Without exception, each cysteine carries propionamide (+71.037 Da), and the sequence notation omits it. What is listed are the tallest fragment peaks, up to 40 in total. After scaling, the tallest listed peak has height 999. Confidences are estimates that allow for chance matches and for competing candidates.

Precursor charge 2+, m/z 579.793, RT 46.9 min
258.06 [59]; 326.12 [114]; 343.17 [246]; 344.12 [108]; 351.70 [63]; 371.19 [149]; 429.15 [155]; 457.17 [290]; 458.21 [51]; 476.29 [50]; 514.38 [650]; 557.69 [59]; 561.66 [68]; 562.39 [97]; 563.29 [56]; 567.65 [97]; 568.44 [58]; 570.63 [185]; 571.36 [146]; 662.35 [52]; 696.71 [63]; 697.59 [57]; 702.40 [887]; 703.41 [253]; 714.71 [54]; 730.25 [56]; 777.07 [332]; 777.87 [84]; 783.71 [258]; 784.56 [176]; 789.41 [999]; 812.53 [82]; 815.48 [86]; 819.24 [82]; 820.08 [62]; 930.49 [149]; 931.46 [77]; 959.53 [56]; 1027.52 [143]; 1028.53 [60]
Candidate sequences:
1. MPDLPEISTR (prob. 99%)
Mods: none
Formula: C49H83N13O17S
Bonds covered: 5 of 9
Order not shown by the fragments: P5-E6, I7-R10
Peak annotations: 476.29 = y(4); 702.40 = y(6); 351.70 = y(6)^2; 815.48 = y(7); 930.49 = y(8); 1027.52 = y(9); 514.38 = y(9)^2; 344.12 = b(3); 457.17 = b(4); 258.06 = y(2)-H2O; 326.12 = b(3)-H2O; 429.15 = a(4); 570.63 = precursor-H2O^2; 703.41 = y(6) M+1; 931.46 = y(8) M+1; 1028.53 = y(9) M+1

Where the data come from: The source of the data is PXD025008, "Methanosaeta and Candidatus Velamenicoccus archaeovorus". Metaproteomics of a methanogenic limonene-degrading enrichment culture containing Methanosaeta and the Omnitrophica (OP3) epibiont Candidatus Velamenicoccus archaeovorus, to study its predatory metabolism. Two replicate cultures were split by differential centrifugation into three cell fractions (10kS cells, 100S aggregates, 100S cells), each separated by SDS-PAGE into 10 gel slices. The sample: run type: fraction series; organism: Methanosaeta and Candidatus Velamenicoccus archaeovorus (enrichment culture); material: cells; medium: methanogenic medium with limonene as carbon source; fraction: gel slice 10. Digestion was done with trypsin. Instrument: LTQ Orbitrap Velos, CID. Low-resolution MS/MS; allow 0.5 m/z on fragment masses.